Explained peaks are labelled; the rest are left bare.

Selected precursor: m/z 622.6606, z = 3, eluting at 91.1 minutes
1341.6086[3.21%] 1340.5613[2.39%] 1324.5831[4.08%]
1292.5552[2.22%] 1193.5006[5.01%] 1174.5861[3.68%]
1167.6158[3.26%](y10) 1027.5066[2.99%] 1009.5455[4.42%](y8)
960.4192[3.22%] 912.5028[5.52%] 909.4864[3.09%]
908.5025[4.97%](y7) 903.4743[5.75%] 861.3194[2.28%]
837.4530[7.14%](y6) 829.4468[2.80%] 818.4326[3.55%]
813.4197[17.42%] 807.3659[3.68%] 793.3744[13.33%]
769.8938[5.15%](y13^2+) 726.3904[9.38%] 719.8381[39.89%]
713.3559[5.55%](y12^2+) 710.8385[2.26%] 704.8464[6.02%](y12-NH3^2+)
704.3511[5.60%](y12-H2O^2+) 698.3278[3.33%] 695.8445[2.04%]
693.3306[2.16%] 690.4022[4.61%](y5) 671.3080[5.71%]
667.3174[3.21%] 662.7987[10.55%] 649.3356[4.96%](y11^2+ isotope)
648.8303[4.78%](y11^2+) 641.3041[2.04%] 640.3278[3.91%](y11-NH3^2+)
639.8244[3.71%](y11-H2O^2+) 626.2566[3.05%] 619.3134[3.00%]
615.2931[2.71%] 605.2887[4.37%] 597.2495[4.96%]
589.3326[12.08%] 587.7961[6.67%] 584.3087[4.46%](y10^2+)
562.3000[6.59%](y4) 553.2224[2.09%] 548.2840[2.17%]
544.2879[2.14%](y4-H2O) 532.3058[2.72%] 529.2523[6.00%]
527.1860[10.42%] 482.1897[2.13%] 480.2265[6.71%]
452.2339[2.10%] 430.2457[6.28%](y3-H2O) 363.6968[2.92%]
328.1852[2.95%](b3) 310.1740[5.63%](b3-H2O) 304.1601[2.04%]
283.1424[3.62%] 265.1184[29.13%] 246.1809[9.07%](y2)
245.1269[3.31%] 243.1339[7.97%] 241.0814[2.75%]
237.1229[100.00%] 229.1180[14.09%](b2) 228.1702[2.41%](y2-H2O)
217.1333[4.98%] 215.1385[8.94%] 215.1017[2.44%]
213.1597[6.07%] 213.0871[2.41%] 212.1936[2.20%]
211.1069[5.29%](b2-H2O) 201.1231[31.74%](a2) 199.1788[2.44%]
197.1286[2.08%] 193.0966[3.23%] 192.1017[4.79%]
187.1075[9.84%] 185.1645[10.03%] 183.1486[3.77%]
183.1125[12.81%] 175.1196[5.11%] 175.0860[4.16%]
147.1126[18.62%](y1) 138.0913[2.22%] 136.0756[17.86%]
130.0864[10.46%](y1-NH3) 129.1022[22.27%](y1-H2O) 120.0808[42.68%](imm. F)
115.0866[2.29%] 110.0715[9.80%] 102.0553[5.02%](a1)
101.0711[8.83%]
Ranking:
#1 EVVLEEGTTAFKNW[Oxidation]VK, 75%
Measured neutral mass: 1864.960 Da

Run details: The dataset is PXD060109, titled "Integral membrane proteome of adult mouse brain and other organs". The sample is from Mus musculus. Recorded for this sample: genotype: wild type; material: lung; extract: integral membrane fraction (carbonate-extracted); time: adult. The proteins underwent trypsin digestion.